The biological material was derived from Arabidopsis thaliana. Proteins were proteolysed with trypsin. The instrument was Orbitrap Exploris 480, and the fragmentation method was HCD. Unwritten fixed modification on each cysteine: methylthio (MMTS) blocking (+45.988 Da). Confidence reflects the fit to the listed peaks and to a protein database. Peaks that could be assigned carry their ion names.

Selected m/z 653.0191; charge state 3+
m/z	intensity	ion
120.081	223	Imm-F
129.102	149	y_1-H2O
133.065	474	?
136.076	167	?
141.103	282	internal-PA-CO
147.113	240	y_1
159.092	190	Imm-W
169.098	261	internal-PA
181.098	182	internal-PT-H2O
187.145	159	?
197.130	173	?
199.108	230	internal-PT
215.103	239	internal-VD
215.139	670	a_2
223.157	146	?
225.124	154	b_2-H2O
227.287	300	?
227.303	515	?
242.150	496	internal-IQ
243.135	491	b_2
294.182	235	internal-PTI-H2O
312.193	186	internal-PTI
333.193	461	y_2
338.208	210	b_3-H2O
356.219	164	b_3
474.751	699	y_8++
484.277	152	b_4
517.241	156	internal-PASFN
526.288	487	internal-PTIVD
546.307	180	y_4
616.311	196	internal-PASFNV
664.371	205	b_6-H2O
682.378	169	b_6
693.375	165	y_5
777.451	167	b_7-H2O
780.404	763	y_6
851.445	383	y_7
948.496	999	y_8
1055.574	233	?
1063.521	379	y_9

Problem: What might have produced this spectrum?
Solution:
1) EIIQPTIVDPASFNVWK 99%